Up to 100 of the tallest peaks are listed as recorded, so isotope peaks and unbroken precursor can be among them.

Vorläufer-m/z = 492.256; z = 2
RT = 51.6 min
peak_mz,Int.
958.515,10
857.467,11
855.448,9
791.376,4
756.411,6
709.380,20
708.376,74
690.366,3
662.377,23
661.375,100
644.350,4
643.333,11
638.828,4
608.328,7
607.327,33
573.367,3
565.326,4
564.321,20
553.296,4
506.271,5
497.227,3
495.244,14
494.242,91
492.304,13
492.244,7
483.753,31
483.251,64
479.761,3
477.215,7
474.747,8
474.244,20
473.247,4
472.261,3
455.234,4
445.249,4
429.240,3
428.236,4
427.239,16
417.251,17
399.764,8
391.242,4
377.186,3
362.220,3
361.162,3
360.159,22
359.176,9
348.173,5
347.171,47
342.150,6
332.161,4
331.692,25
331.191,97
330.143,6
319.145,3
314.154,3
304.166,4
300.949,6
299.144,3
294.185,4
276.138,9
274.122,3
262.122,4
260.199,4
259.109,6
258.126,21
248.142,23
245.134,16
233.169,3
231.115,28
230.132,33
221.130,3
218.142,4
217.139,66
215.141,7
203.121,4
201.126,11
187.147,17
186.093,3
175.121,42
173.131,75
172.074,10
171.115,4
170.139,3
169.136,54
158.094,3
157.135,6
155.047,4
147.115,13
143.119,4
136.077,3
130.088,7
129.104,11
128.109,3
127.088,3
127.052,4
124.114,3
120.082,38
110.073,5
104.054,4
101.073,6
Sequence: QFTLFGDR
Estimated confidence: 99%
Other candidates: none
PTMs: none
Formula: C45H66N12O13
Matched intensity: 41%
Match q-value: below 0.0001
Observed mass: 982.497 Da
Annotation: 494.242 -> y4, 708.376 -> y6, 483.251 -> prec-H2O 2+, 347.171 -> y3, 175.121 -> y1, 120.082 -> Imm-F, 607.327 -> y5, 483.753 -> prec-H2O 2+ M+1, 248.142 -> a2, 360.159 -> b3-NH3, 258.126 -> b2-H2O, 709.380 -> y6 M+1, 495.244 -> y4 M+1, 359.176 -> b3-H2O, 855.448 -> y7, 276.138 -> b2, 477.215 -> y4-NH3, 608.328 -> y5 M+1, 101.073 -> a1, 259.109 -> b2-NH3, 330.143 -> y3-NH3, 348.173 -> y3 M+1, 791.376 -> b7-H2O, 304.166 -> y5 2+, 473.247 -> b4-NH3, 377.186 -> b3, 690.366 -> y6-H2O, 158.094 -> y1-NH3, 472.261 -> b4-H2O, 361.162 -> b3-NH3 M+1
Apparently also in the isolation window: SLGNFTTIHDMLK, 3+, precursor 492.93. Ions: 147.115 -> y1, 201.126 -> b2, 260.199 -> y2, 391.242 -> y3, 506.271 -> y4, 643.333 -> y5, 756.411 -> y6, 857.467 -> y7, 958.515 -> y8

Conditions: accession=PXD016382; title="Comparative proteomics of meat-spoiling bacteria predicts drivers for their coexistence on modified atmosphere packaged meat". Conditions of this sample: material: bacterial cells; medium: meat simulation medium; time: exponential growth phase. Protease for the digest: trypsin. Acquisition details: instrument Q Exactive HF-X, fragmentation HCD.